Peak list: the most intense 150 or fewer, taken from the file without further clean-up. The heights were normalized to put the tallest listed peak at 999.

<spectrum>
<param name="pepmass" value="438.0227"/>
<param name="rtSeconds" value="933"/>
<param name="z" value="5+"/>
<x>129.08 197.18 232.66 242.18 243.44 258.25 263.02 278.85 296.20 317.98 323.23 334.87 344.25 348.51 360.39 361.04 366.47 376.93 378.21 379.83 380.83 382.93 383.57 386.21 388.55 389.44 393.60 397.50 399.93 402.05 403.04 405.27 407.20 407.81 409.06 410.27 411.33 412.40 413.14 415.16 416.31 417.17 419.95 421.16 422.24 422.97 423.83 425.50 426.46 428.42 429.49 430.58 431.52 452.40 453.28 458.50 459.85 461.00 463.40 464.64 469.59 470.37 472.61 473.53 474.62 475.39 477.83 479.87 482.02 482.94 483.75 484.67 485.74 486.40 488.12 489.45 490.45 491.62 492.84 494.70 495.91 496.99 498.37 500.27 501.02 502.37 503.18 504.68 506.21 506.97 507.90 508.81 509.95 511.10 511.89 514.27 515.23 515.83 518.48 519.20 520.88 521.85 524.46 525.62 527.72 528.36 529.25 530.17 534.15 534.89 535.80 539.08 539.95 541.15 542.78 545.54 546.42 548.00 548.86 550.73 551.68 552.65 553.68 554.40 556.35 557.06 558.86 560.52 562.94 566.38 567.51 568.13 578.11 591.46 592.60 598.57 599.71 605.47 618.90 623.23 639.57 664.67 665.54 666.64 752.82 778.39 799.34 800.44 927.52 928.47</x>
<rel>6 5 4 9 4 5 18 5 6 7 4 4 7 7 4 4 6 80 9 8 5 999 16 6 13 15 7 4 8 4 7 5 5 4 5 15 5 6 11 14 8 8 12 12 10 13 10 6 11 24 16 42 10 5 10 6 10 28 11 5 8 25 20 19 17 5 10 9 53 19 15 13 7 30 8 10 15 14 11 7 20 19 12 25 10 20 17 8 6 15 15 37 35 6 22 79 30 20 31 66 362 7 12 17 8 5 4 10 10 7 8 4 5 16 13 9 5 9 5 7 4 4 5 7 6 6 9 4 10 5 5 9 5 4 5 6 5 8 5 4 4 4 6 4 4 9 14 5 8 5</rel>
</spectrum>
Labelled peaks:
y10-H2O+++ 376.93
y10+++ 382.93
y12+++ 470.37
b4+ 500.27
y13+++ 508.81
b8++ 520.88
Best match: IKEEYDFDPKSDKMALTR
Certainty: 0.90
Lower-ranked matches: n/a
Modifications: none
Theoretical neutral mass: 2185.0725 Da
Explained intensity: 49%
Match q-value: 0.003
Neutral mass: 2185.077 Da
Stretches of unproven order: I1-E4, F7-D8, P9-R18

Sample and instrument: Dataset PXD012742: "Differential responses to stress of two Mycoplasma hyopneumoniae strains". Organisms in this study: Mesomycoplasma hyopneumoniae J and Mesomycoplasma hyopneumoniae 7448. Digestion of the proteins employed trypsin. Spectra were acquired by CID fragmentation; the instrument was LTQ Orbitrap Elite. Low-resolution MS/MS; allow 0.5 m/z on fragment masses.